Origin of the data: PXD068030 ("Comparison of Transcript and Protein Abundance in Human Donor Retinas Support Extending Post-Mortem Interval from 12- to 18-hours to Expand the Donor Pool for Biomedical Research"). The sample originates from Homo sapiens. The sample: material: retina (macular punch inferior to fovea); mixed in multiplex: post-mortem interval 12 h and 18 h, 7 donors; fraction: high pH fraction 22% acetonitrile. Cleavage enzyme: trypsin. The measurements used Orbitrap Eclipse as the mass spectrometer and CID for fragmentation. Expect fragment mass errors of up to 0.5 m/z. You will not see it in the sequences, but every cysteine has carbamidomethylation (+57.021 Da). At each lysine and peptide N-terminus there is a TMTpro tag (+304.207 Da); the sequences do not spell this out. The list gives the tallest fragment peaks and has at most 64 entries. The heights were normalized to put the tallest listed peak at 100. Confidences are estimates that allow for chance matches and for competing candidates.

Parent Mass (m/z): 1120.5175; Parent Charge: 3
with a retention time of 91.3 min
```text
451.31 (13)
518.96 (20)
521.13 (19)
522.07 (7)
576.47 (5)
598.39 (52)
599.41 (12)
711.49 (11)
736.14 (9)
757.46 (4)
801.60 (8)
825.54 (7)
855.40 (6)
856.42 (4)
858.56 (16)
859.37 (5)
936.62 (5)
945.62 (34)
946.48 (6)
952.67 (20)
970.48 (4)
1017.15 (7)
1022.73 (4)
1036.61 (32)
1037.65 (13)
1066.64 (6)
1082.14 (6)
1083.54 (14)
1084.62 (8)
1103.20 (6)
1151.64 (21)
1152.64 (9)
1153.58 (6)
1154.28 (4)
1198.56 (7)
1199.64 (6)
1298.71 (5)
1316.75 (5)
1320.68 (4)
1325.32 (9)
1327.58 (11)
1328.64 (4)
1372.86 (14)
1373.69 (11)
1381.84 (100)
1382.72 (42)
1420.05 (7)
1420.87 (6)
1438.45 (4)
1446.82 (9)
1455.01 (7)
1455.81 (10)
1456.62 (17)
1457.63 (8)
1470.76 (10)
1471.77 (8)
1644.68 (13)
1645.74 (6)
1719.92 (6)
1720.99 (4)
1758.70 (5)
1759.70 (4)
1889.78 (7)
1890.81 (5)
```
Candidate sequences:
1. YDSGQDLDEEGMNMGDFDPNNIFK (secure)
Molecular formula: C132[13C]14H217N31[15N]4O51S2 | Mass error: +1.5 ppm | Bond coverage: 17 of 23 | Residues whose order the peaks leave open: D2-Q5, G11-M12, G15-D16, P19-N20
Assignments: 451.31 [y1] | 518.96 [y6²⁺] | 576.47 [y7²⁺] | 598.39 [y2] | 599.41 [y2 M+1] | 711.49 [y3] | 736.14 [y10²⁺] | 801.60 [y11²⁺] | 825.54 [y4] | 855.40 [b5] | 856.42 [b5 M+1] | 858.56 [y12²⁺] | 936.62 [b14-H2O²⁺] | 945.62 [b14²⁺] | 952.67 [y14²⁺] | 970.48 [b6] | 1017.15 [y15²⁺] | 1036.61 [y6] | 1037.65 [y6 M+1] | 1083.54 [b7] | 1084.62 [b7 M+1] | 1151.64 [y7] | 1152.64 [y7 M+1] | 1198.56 [b8] | 1199.64 [b8 M+1] | 1298.71 [y8] | 1325.32 [b21²⁺] | 1327.58 [b9] | 1328.64 [b9 M+1] | 1372.86 [b22-H2O²⁺] | 1381.84 [b22²⁺] | 1446.82 [y23²⁺] | 1455.01 [b23²⁺] | 1456.62 [b10] | 1457.63 [b10 M+1] | 1470.76 [y10] | 1471.77 [y10 M+1] | 1644.68 [b12] | 1645.74 [b12 M+1] | 1758.70 [b13] | 1759.70 [b13 M+1] | 1889.78 [b14] | 1890.81 [b14 M+1]